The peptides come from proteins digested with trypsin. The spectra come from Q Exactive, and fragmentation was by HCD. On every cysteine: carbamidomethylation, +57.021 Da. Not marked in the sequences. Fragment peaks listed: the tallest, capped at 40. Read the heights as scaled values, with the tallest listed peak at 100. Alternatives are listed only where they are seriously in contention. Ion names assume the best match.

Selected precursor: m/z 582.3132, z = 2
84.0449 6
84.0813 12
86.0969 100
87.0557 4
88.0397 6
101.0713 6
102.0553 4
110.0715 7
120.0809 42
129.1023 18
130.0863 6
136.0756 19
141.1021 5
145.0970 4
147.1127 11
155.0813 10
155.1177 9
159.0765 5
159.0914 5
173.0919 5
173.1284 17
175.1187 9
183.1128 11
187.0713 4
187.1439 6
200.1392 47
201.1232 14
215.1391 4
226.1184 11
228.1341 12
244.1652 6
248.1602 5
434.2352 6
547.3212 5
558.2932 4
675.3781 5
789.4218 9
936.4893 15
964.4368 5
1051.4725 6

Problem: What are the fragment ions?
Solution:
175.1187 → y1 +R
434.2352 → y4 +ATS
547.3212 → y5 +L
675.3781 → y6 +Q
789.4218 → y7 +N
936.4893 → y8 +F
228.1341 → b2 +NI
87.0557 → a1
200.1392 → a2
145.0970 → internal-AT-CO
155.0813 → internal-AT-H2O
173.0919 → internal-AT
84.0449 → imm Q-NH3
86.0969 → imm L/I
101.0713 → imm Q
120.0809 → imm F

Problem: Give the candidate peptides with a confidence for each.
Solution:
#1 NIFNQLATSR (0.99)

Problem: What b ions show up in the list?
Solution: b2.

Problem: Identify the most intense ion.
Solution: The peak at m/z 86.0969 is assigned to imm L/I, which represents the immonium ion of leucine or isoleucine.

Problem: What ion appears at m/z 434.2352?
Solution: Ion: y4. m/z: 434.2352. Corresponds to the last 4 residues (ATSR), charge 1+.

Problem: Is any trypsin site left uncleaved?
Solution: None.